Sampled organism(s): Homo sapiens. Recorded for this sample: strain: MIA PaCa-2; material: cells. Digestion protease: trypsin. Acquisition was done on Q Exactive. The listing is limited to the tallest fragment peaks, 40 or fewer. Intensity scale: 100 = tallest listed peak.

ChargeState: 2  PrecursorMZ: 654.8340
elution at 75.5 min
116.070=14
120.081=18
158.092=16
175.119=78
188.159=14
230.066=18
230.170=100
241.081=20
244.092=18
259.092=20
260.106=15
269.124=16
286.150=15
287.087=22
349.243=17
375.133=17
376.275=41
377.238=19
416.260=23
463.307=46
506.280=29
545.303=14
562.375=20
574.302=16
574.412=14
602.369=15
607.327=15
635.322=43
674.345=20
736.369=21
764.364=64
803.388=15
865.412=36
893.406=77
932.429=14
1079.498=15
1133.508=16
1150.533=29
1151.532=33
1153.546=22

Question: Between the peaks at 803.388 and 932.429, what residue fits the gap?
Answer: The two peaks differ by 129.041; this matches glutamate (E), residue mass 129.043.

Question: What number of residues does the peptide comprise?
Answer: Residues: 8.

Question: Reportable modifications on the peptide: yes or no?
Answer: Yes, this peptide carries a TMT 6/10/11-plex tag on the N-terminus.

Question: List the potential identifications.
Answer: (tmt)-FEEEELQR [confident]

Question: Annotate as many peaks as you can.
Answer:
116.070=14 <n/a>
120.081=18 <imm(F)>
158.092=16 <y(1)-NH3>
175.119=78 <y(1)>
188.159=14 <n/a>
230.066=18 <n/a>
230.170=100 <intact tag>
241.081=20 <int. EE-H2O>
244.092=18 <n/a>
259.092=20 <int. EE>
260.106=15 <n/a>
269.124=16 <n/a>
286.150=15 <y(2)-NH3>
287.087=22 <n/a>
349.243=17 <a(1)>
375.133=17 <n/a>
376.275=41 <n/a>
377.238=19 <b(1)>
416.260=23 <y(3)>
463.307=46 <n/a>
506.280=29 <b(2)>
545.303=14 <y(4)>
562.375=20 <n/a>
574.302=16 <n/a>
574.412=14 <n/a>
602.369=15 <n/a>
607.327=15 <a(3)>
635.322=43 <b(3)>
674.345=20 <y(5)>
736.369=21 <a(4)>
764.364=64 <b(4)>
803.388=15 <y(6)>
865.412=36 <a(5)>
893.406=77 <b(5)>
932.429=14 <y(7)>
1079.498=15 <n/a>
1133.508=16 <n/a>
1150.533=29 <n/a>
1151.532=33 <n/a>
1153.546=22 <n/a>

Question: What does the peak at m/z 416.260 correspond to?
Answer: The signal at m/z 416.260 corresponds to y(3), namely the last 3 residues (LQR), charge 1+.

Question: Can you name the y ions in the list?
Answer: y1, y3, y4, y5, y6 and y7.

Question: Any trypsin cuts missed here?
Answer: It has none.